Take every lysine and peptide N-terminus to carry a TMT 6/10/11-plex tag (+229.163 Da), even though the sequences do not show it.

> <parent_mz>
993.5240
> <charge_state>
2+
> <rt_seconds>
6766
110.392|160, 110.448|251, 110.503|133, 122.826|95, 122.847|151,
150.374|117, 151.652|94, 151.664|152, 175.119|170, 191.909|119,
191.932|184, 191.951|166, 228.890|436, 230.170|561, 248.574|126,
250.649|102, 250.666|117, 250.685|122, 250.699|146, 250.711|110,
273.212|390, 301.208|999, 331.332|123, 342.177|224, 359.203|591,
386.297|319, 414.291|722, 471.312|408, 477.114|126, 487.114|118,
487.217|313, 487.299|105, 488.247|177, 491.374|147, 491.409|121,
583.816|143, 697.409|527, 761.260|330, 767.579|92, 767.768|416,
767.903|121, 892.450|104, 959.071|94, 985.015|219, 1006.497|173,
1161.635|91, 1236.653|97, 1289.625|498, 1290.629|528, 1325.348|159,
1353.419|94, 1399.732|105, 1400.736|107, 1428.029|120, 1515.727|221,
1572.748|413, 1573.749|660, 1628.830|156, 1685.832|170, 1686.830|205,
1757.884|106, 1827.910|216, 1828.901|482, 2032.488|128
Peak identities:
- 175.119: y1+
- 359.203: y3+
- 488.247: y4+
- 892.450: y8+
- 1006.497: y9+
- 1289.625: y11+
- 1515.727: y13+
- 1572.748: y14+
- 1685.832: y15+
- 301.208: b1+
- 414.291: b2+
- 471.312: b3+
- 697.409: b5+
- 1236.653: b10+
- 1399.732: b11+
- 342.177: y3-NH3+
- 273.212: a1+
- 386.297: a2+
- 985.015: precursor-NH3++
- 230.170: cleaved tag
- 1290.629: y11+ 13C
- 1400.736: b11+ 13C
- 1573.749: y14+ 13C
- 1686.830: y15+ 13C
Shortlist: {"AIGPEPWNAAYVEPSR": "secure, 99%"}
Chemical formula: C88[13C]4H137N22[15N]O26
Error: +6.3 ppm
Explained intensity: 57%
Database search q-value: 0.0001
Source protein: Glycine--tRNA ligase alpha subunit (glyQ, A0AAP8LWS5)
Order taken from the database: P4-E5, P6-W7, P14-S15

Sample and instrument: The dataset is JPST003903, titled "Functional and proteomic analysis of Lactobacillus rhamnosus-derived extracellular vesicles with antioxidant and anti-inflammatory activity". Organism: Lacticaseibacillus rhamnosus. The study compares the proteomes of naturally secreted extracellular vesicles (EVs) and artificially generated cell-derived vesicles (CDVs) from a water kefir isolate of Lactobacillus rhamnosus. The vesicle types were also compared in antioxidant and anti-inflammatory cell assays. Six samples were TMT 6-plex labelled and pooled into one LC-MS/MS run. Sample details: strain: BS-Pro-8 (KCTC 15876BP); material: bacterial vesicles (extracellular vesicles and cell-derived vesicles, pooled); method: TMT 6-plex, nano-LC C18, Orbitrap Exploris 480; tmt channels: extracellular vesicles and cell-derived vesicles. The digesting enzyme was trypsin. These are HCD spectra.